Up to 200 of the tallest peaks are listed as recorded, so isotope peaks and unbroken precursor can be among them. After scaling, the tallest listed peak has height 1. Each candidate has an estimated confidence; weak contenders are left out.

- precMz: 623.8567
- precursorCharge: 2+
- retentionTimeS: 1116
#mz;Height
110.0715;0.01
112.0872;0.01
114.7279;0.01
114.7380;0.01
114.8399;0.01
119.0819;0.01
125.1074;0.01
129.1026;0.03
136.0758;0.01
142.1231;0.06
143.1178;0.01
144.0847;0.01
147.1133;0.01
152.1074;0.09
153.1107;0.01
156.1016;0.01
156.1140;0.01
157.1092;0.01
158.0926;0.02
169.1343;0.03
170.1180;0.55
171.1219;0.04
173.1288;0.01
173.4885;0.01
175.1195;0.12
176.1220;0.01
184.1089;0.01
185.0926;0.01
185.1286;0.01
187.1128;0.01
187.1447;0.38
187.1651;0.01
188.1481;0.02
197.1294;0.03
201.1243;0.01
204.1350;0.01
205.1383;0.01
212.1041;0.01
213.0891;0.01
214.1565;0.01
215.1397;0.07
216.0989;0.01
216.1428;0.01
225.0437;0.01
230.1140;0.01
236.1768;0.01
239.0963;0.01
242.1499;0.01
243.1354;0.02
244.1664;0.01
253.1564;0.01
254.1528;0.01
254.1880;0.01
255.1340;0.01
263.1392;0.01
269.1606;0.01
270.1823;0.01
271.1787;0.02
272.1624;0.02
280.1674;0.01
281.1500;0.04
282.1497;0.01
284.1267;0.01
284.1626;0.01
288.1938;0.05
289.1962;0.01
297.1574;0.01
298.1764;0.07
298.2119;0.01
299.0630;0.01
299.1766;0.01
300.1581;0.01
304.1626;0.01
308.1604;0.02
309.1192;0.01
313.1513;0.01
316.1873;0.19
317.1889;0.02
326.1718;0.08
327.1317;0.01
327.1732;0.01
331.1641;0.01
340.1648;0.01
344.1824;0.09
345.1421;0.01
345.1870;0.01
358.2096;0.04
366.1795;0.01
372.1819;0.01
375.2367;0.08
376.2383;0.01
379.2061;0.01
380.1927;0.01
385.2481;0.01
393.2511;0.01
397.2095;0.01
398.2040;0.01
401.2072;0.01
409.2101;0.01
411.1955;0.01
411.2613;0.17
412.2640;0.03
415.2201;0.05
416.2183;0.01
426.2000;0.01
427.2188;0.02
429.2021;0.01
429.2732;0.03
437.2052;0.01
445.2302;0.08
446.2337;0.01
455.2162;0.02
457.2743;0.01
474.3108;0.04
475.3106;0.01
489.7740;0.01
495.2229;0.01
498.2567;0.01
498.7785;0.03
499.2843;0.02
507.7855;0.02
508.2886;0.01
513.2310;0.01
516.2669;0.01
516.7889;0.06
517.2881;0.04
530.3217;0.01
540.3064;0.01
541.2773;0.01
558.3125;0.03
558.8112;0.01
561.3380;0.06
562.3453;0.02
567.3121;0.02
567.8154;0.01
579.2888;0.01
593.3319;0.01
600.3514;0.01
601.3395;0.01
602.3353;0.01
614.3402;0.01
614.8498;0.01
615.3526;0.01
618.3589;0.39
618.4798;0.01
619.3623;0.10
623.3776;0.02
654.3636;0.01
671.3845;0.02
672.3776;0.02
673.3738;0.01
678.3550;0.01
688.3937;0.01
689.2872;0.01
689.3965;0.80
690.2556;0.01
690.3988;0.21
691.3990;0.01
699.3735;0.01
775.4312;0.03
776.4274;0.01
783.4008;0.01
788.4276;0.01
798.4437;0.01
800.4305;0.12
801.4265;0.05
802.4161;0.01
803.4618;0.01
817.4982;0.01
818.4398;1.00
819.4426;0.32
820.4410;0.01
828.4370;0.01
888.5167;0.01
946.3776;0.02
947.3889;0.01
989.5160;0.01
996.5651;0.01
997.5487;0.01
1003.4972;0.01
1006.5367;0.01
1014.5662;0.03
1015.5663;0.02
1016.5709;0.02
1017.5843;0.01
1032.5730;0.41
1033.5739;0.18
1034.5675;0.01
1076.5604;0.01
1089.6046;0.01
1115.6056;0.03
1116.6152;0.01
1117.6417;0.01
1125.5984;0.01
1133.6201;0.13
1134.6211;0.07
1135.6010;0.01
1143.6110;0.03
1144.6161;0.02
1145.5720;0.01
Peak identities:
112.0872,imm(R-NH3)
157.1092,y1-H2O
158.0926,y1-NH3
173.1288,internal SL-CO
175.1195,y1
176.1220,y1 iso1
187.1447,a2
188.1481,a2 iso1
197.1294,b2-H2O
201.1243,internal SL
215.1397,b2
216.0989,internal AGS
216.1428,b2 iso1
271.1787,y2-NH3
288.1938,internal TK[+86.0368]-CO
289.1962,internal TK[+86.0368]-CO iso1
298.1764,internal TK[+86.0368]-H2O
299.1766,internal TK[+86.0368]-H2O iso1
316.1873,internal TK[+86.0368]
317.1889,internal TK[+86.0368] iso1
326.1718,internal K[+86.0368]E-H2O
327.1732,internal K[+86.0368]E-H2O iso1
331.1641,internal GSVS
344.1824,internal K[+86.0368]E
345.1421,internal EAGS
345.1870,internal K[+86.0368]E iso1
358.2096,y3-NH3
375.2367,y3
376.2383,y3 iso1
397.2095,internal K[+86.0368]EA-H2O
401.2072,y8-NH3 2+
411.2613,b3-H2O
412.2640,b3-H2O iso1
415.2201,internal K[+86.0368]EA
427.2188,internal TK[+86.0368]E-H2O
429.2732,b3
445.2302,internal TK[+86.0368]E
446.2337,internal TK[+86.0368]E iso1
457.2743,y4-NH3
507.7855,y9-H2O 2+
508.2886,y9-H2O 2+ iso1
516.2669,internal TK[+86.0368]EA
516.7889,y9 2+
517.2881,y9 2+ iso1
530.3217,a4
540.3064,b4-H2O
558.3125,b4
561.3380,y5
562.3453,y5 iso1
567.3121,y10 2+
567.8154,y10 2+ iso1
600.3514,y6-H2O
614.8498,parent-H2O 2+
615.3526,parent-H2O 2+ iso1
618.3589,y6
619.3623,y6 iso1
671.3845,y7-H2O
689.3965,y7
690.3988,y7 iso1
691.3990,y7 iso2
800.4305,y8-H2O
801.4265,y8-H2O iso1
818.4398,y8
819.4426,y8 iso1
820.4410,y8 iso2
1014.5662,y9-H2O
1015.5663,y9-H2O iso1
1016.5709,y9-H2O iso2
1032.5730,y9
1033.5739,y9 iso1
1115.6056,y10-H2O
1116.6152,y10-H2O iso1
1133.6201,y10
1134.6211,y10 iso1
Potential peptides:
1. ITK[+86.0368]EAGSVSLR - 0.90
Modifications: hydroxyisobutyrylation on K3 | Formula: C53H95N15O19 | Monoisotopic mass: 1245.6929 Da | Error: +4.8 ppm | Bonds covered: 8 of 10 | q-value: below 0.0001 | Protein: Spectrin alpha chain, non-erythrocytic 1 (Sptan1, P16546) | Observed mass: 1245.699 Da | Order not shown by the fragments: S7-V8, S9-L10

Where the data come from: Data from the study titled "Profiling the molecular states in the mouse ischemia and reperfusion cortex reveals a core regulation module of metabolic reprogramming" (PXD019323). Sample: Mus musculus. The digestion used trypsin. Instrument: Q Exactive Plus, HCD.